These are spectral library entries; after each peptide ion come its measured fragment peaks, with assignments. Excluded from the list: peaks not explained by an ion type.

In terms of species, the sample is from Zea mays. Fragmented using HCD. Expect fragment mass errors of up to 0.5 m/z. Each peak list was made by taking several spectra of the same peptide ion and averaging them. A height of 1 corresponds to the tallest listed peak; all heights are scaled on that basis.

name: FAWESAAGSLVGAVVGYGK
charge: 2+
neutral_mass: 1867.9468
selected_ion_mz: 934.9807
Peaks
136.0 [0.16] (imm(Y)); 159.1 [1.00] (imm(W)); 187.1 [0.15] (y2-NH3+); 204.3 [0.29] (y2+);
219.2 [0.14] (b2+); 367.3 [0.21] (y3+); 387.3 [0.16] (b3-H2O+); 405.2 [0.22] (b3+);
424.3 [0.66] (y4+); 523.3 [0.55] (y5+); 524.4 [0.17] (y5+ 13C); 534.3 [0.16] (b4+);
622.4 [0.31] (y6+); 674.5 [0.14] (b6-H2O+); 693.5 [0.14] (y7+); 750.5 [0.69] (y8+);
751.5 [0.22] (y8+ 13C); 849.6 [0.37] (y9+); 850.7 [0.16] (y9+ 13C); 962.6 [0.21] (y10+);
1049.7 [0.22] (y11+); 1106.7 [0.72] (y12+); 1107.7 [0.38] (y12+ 13C); 1177.7 [0.50] (y13+);
1178.8 [0.28] (y13+ 13C); 1248.8 [0.20] (y14+); 1249.8 [0.16] (y14+ 13C); 1335.9 [0.34] (y15+);
1336.9 [0.25] (y15+ 13C)
ID confidence: secure

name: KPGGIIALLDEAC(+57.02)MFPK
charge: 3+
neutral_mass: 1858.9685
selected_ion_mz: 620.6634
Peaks
147.1 [0.19] (y1+); 226.2 [0.13] (b2+); 244.2 [0.68] (y2+); 391.3 [0.26] (y3+);
453.4 [0.12] (b5+); 522.4 [0.11] (y4+); 566.5 [0.19] (b6+); 637.5 [0.78] (b7+);
638.5 [0.22] (b7+ 13C); 682.4 [0.26] (y5+); 683.5 [0.11] (y5+ 13C); 750.6 [1.00] (b8+);
751.5 [0.38] (b8+ 13C); 753.4 [0.41] (y6+); 754.4 [0.20] (y6+ 13C); 863.7 [0.16] (b9+);
882.5 [0.28] (y7+); 883.5 [0.09] (y7+ 13C); 978.7 [0.18] (b10+); 979.6 [0.14] (b10+ 13C);
997.5 [0.68] (y8+); 998.4 [0.28] (y8+ 13C); 1110.6 [0.14] (y9+)
ID confidence: secure